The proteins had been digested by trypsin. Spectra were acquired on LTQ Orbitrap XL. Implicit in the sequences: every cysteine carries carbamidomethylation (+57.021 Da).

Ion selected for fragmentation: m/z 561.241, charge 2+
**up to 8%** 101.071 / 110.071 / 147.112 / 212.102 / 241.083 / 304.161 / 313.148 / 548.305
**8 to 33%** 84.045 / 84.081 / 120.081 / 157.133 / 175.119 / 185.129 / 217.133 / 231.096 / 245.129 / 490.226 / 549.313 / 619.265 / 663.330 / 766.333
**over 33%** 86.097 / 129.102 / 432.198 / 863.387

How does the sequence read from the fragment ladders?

Precursor at m/z 561.241 and 2+, hence neutral mass 1120.467 Da.

y ions: C-terminus first, starting mass water plus a proton (19.018):
y1 175.119: +156.101 = R
y2 304.161: +129.042 = E
y? 490.226: +186.065 = perhaps W, or A + D, or E + G (order unknown)
y? 619.265: +129.039 = E
y? 766.333: +147.068 = F
y? 863.387: +97.054 = P
Step from the final y ion to the whole peptide (MH+): 258.09 = maybe E + E

The steps fix (258.09 Da)PFE(186.065 Da)ER, where a mass stands for residues that they leave open.

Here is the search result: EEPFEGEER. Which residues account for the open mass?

Gap 258.09 -> EE (258.085)
Gap 186.065 -> GE (186.064)
Total: 1120.467 Da calculated, 1120.467 Da from the precursor.

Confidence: 99%
Fragment annotation:
175.119	y1
304.161	y2
490.226	y4
619.265	y5
766.333	y6
863.387	y7
432.198	y7++
241.083	b2-H2O
231.096	a2
217.133	PF-CO internal
245.129	PF internal
84.045	immonium E-H2O
120.081	immonium F